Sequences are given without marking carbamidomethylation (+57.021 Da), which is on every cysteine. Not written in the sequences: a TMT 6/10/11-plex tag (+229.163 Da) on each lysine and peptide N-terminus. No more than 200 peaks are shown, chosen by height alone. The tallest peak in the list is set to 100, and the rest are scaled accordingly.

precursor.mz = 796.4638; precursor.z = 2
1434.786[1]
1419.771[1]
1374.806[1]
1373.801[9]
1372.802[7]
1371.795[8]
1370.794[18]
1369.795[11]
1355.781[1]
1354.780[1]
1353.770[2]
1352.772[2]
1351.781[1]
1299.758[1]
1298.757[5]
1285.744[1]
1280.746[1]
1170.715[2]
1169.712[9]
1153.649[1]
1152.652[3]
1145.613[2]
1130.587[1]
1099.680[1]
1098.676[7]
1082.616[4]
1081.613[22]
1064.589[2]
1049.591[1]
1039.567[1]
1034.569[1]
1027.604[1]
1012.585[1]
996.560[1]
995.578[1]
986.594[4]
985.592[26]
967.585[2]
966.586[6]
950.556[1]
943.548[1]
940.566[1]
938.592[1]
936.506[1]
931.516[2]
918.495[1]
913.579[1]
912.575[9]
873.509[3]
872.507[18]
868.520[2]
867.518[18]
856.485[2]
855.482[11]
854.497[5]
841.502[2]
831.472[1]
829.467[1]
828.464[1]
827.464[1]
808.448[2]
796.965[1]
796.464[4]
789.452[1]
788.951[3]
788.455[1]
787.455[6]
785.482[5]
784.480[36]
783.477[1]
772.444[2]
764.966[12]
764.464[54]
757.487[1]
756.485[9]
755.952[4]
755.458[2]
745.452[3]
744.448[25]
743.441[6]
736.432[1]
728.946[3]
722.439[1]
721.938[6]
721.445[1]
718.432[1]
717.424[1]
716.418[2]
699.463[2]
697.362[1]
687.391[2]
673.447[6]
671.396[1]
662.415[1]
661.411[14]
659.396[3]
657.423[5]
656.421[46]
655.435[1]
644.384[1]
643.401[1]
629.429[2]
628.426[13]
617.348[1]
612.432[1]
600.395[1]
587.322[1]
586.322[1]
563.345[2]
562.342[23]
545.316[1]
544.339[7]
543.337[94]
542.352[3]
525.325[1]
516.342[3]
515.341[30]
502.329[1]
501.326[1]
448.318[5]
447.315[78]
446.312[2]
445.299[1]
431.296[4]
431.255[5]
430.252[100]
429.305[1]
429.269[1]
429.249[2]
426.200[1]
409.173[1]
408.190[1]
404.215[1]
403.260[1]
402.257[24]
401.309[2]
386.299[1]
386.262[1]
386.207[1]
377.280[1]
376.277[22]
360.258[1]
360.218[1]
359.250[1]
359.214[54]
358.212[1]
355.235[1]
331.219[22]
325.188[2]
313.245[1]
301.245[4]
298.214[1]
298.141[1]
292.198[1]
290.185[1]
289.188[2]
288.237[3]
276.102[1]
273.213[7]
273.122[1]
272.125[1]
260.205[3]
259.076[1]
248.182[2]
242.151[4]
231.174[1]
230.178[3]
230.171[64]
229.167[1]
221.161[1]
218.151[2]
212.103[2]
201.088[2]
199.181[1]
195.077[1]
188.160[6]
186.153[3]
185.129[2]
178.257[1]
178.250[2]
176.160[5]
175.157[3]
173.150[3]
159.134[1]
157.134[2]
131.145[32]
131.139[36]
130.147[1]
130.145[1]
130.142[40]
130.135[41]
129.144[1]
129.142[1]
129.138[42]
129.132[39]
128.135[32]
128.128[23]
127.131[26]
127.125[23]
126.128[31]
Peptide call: EAIIQM(ox)VDAK
Reliability: 99%
Runners-up: none in contention
PTMs: oxidation on M6 | Chemical formula: C64[13C]8H124N14[15N]2O21S | Precursor mass error: +4.6 ppm | Backbone bonds with an ion: 9 of 9 | Source protein: CTP synthase (pyrG, Q24MK9) | Organism: Desulfitobacterium hafniense | Residues the ladder does not order: none
Fragment assignments: reporter ion = 126.128, reporter ion = 127.125, reporter ion = 127.131, reporter ion = 128.128, reporter ion = 128.135, reporter ion = 129.132, reporter ion = 129.138, reporter ion = 129.142, reporter ion = 129.144, reporter ion = 130.135, reporter ion = 130.142, reporter ion = 130.145, reporter ion = 130.147, reporter ion = 131.139, reporter ion = 131.145, int. AI-CO = 157.134, int. AI = 185.129, whole tag = 230.171, whole tag isotope = 231.174, int. IQ = 242.151, int. QM(ox) = 276.102, int. AII = 298.214, a1 = 331.219, int. IIQ = 355.235, b1 = 359.214, y1-NH3 = 359.250, b1 isotope = 360.218, y1 = 376.277, y1 isotope = 377.280, a2 = 402.257, a2 isotope = 403.260, y2-H2O = 429.305, b2 = 430.252, b2 isotope = 431.255, y2 = 447.315, y2 isotope = 448.318, a3 = 515.341, a3 isotope = 516.342, b3-H2O = 525.325, b3 = 543.337, b3 isotope = 544.339, y3-NH3 = 545.316, y3 = 562.342, y3 isotope = 563.345, a4 = 628.426, a4 isotope = 629.429, y4-H2O = 643.401, y4-NH3 = 644.384, b4 = 656.421, b4 isotope = 657.423, y4 = 661.411, y4 isotope = 662.415, y5-CH4SO = 744.448, y5-CH4SO isotope = 745.452, a5 = 756.485, a5 isotope = 757.487, precursor-CH4SO++ = 764.464, precursor-CH4SO++ isotope = 764.966, b5 = 784.480, b5 isotope = 785.482, precursor-H2O++ = 787.455, precursor++ = 796.464, precursor++ isotope = 796.965, y5 = 808.448, b6-CH4SO = 867.518, b6-CH4SO isotope = 868.520, y6-CH4SO = 872.507, y6-CH4SO isotope = 873.509, y6-H2O = 918.495, b6 = 931.516, y6 = 936.506, b7-CH4SO = 966.586, b7-CH4SO isotope = 967.585, y7-CH4SO = 985.592, y7-CH4SO isotope = 986.594, y7 = 1049.591, b8-CH4SO = 1081.613, b8-CH4SO isotope = 1082.616, y8-CH4SO = 1098.676, y8-CH4SO isotope = 1099.680, b8 = 1145.613, b9-CH4SO = 1152.652, b9-CH4SO isotope = 1153.649, y9-CH4SO = 1169.712, y9-CH4SO isotope = 1170.715

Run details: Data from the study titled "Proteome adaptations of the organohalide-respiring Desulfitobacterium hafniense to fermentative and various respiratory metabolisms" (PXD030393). Source species: Desulfitobacterium hafniense DCB-2. Sample conditions: strain: DCB-2; material: cells; extract: OFF-Gel peptide fraction; fraction: 01. Proteins were subjected to digestion with trypsin. Which instrument and fragmentation? Orbitrap Fusion Lumos and HCD.